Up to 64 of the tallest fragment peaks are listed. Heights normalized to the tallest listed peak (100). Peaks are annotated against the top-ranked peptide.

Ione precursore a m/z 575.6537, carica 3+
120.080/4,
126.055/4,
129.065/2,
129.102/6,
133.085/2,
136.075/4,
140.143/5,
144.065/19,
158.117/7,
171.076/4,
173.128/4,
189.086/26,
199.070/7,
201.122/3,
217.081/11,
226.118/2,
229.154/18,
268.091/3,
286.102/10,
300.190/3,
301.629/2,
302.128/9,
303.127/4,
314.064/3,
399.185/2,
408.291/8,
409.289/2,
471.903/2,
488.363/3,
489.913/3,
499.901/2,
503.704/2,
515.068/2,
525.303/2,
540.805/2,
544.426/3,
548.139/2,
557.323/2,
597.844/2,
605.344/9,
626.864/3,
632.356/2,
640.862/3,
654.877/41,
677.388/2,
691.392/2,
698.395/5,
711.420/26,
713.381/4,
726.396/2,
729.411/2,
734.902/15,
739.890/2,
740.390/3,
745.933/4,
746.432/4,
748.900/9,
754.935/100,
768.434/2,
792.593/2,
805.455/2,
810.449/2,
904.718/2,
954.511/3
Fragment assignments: 229.154 = y2, 300.190 = y3, 525.303 = y5, 768.434 = y7, 954.511 = y8, 605.344 = y10^2+, 654.877 = y11^2+, 711.420 = y12^2+, 754.935 = y13^2+, 805.455 = y14^2+, 217.081 = b2, 713.381 = b12^2+, 748.900 = b13^2+, 745.933 = y13-H2O^2+, 199.070 = b2-H2O, 286.102 = b3-H2O, 399.185 = b4-H2O, 739.890 = b13-H2O^2+, 740.390 = b13-NH3^2+, 189.086 = a2, 173.128 = int SI-CO, 201.122 = int SI, 226.118 = int PQ, 746.432 = y13-H2O^2+ isotope
Peptide candidates: {"DTSIVVRWSRPQAPI": "99%"}
Mods: none
Calculated monoisotopic mass: 1723.9370 Da
Matched intensity: 66%
Cleavages seen: 10 of 14
Organism: Homo sapiens
Neutral mass: 1723.939 Da

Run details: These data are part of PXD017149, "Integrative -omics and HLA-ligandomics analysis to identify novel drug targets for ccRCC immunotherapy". Sampled organism(s): Homo sapiens. Conditions of this sample: material: tumor tissue; clinical group: clear cell renal cell carcinoma; extract: HLA class II peptides (Tü39 and L243 immunoprecipitation). Enzyme: none (no digestion step). Recorded with HCD fragmentation (instrument: LTQ Orbitrap).